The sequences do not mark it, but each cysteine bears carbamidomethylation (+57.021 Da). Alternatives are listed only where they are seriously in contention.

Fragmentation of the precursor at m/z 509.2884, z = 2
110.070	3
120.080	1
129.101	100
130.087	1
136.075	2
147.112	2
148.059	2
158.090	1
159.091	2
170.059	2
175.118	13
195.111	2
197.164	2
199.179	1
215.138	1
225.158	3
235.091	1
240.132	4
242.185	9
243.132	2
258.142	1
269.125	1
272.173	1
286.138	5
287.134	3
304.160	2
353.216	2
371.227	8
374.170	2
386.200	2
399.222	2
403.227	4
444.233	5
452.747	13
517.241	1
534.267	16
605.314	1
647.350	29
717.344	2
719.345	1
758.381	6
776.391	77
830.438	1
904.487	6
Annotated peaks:
776.391  y6
647.350  y5
534.267  y4
175.118  y1
452.747  y7^2
242.185  b2
371.227  b3
904.487  y7
758.381  y6-H2O
444.233  y7-NH3^2
240.132  KE-H2O internal
403.227  y3
287.134  y2-NH3
225.158  b2-NH3
304.160  y2
374.170  EIM internal
243.132  EI internal
386.200  y3-NH3
353.216  b3-H2O
517.241  y4-NH3
258.142  KE internal
158.090  y1-NH3
215.138  EI-CO internal
ID: LKEIMVER
P(correct): 99%
Mass error: -6.5 ppm
Intensity explained: 61%
Observed mass: 1016.562 Da
Order not shown by the fragments: none

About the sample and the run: The peptides result from digestion with trypsin. Spectra were acquired by HCD fragmentation; the instrument was Orbitrap Exploris 480.